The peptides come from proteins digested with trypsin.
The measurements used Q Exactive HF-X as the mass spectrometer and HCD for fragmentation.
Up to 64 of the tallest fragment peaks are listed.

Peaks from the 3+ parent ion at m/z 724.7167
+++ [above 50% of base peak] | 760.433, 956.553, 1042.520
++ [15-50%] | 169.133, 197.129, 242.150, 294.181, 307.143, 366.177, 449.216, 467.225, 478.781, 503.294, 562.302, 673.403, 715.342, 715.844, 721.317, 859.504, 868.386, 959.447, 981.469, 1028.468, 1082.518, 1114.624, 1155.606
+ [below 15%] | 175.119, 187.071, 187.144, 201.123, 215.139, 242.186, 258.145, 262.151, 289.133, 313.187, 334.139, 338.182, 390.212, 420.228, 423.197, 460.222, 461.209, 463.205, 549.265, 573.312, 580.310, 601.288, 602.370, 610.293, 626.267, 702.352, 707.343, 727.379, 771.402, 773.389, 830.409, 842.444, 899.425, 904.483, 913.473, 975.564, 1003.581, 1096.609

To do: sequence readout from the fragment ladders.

The precursor at m/z 724.7167, charge 3+, has a neutral mass of 2171.128 Da.

y ladder from the C-terminus, baseline water + proton = 19.018:
y1 175.119: +156.101 = R
y2 262.151: +87.032 = S
y3 390.212: +128.061 = Q
y4 503.294: +113.082 = L/I
y5 602.370: +99.076 = V
y6 673.403: +71.033 = A
y7 760.433: +87.030 = S
y8 859.504: +99.071 = V
y9 956.553: +97.049 = P
y11 1114.624: +158.071 = a gap that may be A + S, or G + T (this step gives no order)
From: last y ion; to: whole peptide (MH+); difference: 1057.51 = an unread stretch

b fragments, read from the N-terminus, starting with one proton (1.007):
b2 242.150: +241.143 = a gap that may be L/I + Q (this step gives no order)
b3 313.187: +71.037 = A
b4 460.222: +147.035 = M(+15.99)
b5 573.312: +113.090 = L/I
b6 702.352: +129.040 = E
b7 773.389: +71.037 = A
b8 830.409: +57.020 = G
b9 959.447: +129.038 = E

Across the two ladders, b 959.447 to the complement of y 1114.624: 99.07 = V

Together the steps give [gap 241.143]AM(+15.99)LEAGEV[gap 158.071]PVSAVLQSR, with each open stretch written as its mass. Any L could be I.

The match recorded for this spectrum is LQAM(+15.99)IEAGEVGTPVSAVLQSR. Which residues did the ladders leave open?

241.143 = LQ (calculated 241.143)
158.071 = GT (calculated 158.069)
Peptide mass: 2171.126 Da (calculated).

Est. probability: 99%
Identified fragments:
175.119	y1
242.150	b2
258.145	int. VGT
262.151	y2
313.187	b3
390.212	y3
460.222	b4
461.209	int. AM(+15.99)IE
478.781	y9++
503.294	y4
573.312	b5
602.370	y5
673.403	y6
702.352	b6
760.433	y7
773.389	b7
830.409	b8
859.504	y8
956.553	y9
959.447	b9
1096.609	y11-H2O
1114.624	y11